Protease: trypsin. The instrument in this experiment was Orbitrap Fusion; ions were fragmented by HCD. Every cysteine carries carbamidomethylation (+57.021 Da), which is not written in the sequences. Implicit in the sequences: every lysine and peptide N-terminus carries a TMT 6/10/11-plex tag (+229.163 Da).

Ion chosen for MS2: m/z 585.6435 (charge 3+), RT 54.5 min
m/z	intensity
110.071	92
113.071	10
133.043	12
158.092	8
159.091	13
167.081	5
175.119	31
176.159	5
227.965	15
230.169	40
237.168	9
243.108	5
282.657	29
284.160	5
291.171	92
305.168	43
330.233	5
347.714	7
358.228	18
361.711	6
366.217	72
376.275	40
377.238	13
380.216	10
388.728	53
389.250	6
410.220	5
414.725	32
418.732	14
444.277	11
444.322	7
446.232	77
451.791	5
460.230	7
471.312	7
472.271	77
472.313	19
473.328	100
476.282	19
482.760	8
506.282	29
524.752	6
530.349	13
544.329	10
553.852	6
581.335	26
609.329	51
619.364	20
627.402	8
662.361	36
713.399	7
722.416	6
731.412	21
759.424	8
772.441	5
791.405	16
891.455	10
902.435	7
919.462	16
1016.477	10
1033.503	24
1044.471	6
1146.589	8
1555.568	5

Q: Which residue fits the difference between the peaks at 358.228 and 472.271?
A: gap=114.043; residue=asparagine (N); residue mass=114.043

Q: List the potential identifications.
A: QNHLNQEWSTLR (prob. 0.99)

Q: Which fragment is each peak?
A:
- y1 +R, 175.119
- y3 +TL, 389.250
- y4 +S, 476.282
- y5 +W, 662.361
- y6 +E, 791.405
- y7 +Q, 919.462
- y7++, 460.230
- y8 +N, 1033.503
- y9 +L, 1146.589
- b1 +Q, 358.228
- b2 +N, 472.271
- b3 +H, 609.329
- b3++, 305.168
- b4 +L, 722.416
- b4++, 361.711
- b5++ +N, 418.732
- b6++ +Q, 482.760
- y1-NH3, 158.092
- y7-NH3, 902.435
- y8-NH3, 1016.477
- b5-NH3++, 410.220
- a1, 330.233
- a2, 444.277
- a3, 581.335
- internal-NQ, 243.108
- H immonium, 110.071
- W immonium, 159.091
- intact tag, 230.169

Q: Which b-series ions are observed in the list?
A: b1, b2, b3, b4, b5 and b6.